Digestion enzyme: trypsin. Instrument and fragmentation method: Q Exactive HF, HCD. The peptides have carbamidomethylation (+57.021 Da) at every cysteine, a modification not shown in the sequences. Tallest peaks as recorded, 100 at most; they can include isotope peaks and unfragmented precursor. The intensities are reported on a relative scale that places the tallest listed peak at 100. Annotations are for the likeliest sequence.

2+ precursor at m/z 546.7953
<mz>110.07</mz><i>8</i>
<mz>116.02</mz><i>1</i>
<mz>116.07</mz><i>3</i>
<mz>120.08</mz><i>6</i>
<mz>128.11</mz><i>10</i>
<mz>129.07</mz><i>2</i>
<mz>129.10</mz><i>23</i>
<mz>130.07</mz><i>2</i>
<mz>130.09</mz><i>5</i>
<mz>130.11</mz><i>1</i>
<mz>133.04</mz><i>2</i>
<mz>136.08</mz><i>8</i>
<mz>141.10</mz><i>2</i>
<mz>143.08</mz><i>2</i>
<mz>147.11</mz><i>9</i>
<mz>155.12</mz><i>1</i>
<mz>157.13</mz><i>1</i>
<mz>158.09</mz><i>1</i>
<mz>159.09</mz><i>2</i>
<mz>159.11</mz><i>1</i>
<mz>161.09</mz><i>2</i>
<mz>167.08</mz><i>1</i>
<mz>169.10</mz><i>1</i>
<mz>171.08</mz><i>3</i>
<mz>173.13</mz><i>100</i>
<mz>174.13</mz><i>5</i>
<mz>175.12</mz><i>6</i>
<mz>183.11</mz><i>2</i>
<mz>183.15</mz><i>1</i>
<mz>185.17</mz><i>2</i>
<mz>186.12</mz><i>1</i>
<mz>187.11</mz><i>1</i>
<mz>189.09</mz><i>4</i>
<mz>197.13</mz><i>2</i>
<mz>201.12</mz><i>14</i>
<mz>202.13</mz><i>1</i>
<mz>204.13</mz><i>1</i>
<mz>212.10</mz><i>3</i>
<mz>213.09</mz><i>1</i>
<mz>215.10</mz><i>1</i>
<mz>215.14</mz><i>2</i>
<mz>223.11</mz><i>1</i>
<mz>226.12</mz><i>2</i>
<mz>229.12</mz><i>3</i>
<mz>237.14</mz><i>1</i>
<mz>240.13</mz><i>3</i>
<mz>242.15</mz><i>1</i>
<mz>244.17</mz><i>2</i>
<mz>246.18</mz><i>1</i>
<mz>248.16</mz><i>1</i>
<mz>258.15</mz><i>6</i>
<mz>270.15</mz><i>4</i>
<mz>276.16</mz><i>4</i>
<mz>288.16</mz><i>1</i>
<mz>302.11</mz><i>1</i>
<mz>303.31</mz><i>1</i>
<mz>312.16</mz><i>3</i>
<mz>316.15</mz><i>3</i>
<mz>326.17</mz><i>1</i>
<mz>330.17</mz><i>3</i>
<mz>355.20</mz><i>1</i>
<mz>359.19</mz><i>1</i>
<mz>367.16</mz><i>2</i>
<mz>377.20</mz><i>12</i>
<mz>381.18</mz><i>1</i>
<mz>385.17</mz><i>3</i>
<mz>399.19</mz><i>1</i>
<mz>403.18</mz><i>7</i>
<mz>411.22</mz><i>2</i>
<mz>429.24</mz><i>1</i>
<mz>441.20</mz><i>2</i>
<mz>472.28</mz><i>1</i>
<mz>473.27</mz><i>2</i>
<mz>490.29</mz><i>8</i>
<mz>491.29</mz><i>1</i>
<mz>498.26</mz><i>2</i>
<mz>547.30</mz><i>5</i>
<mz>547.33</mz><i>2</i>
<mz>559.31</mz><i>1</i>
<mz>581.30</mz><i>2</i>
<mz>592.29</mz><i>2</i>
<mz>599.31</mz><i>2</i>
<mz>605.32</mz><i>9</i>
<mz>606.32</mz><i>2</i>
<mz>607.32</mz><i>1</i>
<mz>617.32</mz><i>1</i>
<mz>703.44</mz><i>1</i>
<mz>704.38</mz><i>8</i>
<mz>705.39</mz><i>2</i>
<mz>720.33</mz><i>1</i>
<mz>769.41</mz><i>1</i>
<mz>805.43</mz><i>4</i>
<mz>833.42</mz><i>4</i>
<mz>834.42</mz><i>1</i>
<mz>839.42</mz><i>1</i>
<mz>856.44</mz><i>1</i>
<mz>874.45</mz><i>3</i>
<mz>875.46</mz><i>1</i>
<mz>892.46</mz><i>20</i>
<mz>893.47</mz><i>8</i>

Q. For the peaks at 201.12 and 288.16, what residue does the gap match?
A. Here the gap is 87.04, a match for serine (S) with its residue mass of 87.03.

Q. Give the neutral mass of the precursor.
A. 1091.576 Da, obtained as 2 × (m/z − 1.00728).

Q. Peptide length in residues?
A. Length: 10 residues.

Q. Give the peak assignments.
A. 147.11 = y1 | 276.16 = y2 | 377.20 = y3 | 490.29 = y4 | 605.32 = y5 | 704.38 = y6 | 805.43 = y7 | 892.46 = y8 | 201.12 = b2 | 288.16 = b3 | 129.10 = y1-H2O | 130.09 = y1-NH3 | 258.15 = y2-H2O | 359.19 = y3-H2O | 472.28 = y4-H2O | 874.45 = y8-H2O | 183.11 = b2-H2O | 270.15 = b3-H2O | 173.13 = a2 | 161.09 = internal ST-CO | 171.08 = internal ST-H2O | 187.11 = internal VD-CO | 189.09 = internal ST | 197.13 = internal LT-H2O | 215.10 = internal VD | 215.14 = internal LT | 229.12 = internal DL | 312.16 = internal DLT-H2O | 316.15 = internal TVD | 330.17 = internal DLT | 403.18 = internal STVD | 429.24 = internal TVDL | 130.11 = y1-H2O isotope | 174.13 = a2 isotope | 202.13 = b2 isotope | 491.29 = y4 isotope | 606.32 = y5 isotope | 607.32 = y5 2nd isotope | 705.39 = y6 isotope | 875.46 = y8-H2O isotope | 893.47 = y8 isotope

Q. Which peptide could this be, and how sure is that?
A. {"SISTVDLTEK": "99%"}

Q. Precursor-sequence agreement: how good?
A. Error +4.6 ppm vs. calculated m/z 546.7928.

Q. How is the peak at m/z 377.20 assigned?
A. The peak at m/z 377.20 is the ion y3, which here means the last 3 residues (TEK), charge 1+.

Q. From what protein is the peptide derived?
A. BAR/IMD domain-containing adapter protein 2-like 1 (Baiap2l1, Q9DBJ3), residues 419 to 428.